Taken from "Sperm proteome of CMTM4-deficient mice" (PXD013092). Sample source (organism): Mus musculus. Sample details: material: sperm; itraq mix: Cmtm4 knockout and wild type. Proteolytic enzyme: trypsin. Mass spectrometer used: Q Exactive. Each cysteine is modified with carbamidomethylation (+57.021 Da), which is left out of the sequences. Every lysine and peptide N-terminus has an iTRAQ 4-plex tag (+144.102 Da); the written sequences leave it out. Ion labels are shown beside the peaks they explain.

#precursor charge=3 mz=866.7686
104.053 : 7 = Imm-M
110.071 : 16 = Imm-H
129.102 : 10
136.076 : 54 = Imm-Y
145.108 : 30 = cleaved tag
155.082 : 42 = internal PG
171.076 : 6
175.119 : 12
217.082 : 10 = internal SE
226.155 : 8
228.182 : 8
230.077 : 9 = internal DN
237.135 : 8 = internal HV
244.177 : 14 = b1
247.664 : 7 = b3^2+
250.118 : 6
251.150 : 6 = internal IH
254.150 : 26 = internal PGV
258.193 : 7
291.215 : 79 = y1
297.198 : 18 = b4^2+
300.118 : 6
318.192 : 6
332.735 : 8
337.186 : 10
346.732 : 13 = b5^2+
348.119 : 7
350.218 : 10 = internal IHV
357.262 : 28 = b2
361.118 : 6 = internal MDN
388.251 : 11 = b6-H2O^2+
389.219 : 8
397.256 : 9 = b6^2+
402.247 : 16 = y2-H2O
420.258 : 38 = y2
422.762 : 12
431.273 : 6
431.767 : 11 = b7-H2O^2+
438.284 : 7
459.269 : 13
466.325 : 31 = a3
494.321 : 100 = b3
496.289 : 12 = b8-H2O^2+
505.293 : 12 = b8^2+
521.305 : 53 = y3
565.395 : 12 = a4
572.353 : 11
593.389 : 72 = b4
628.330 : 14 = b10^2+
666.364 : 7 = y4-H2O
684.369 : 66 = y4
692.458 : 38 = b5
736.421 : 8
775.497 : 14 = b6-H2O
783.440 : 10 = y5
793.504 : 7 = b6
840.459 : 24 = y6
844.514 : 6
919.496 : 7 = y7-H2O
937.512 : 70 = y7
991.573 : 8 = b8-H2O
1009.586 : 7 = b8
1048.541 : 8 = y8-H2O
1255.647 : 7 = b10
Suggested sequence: VIHVVTSEMDNYEPGVYTEK
Confidence: confident
Modified residues: only the fixed ones; Formula: C110[13C]6H180N26[15N]2O37S; Cleavages seen: 15 of 19; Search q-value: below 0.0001; Protein match: Catenin alpha-1 (Ctnna1, P26231); Precursor neutral mass: 2597.284 Da; Order taken from the database: S7-E8, M9-D10, N11-E13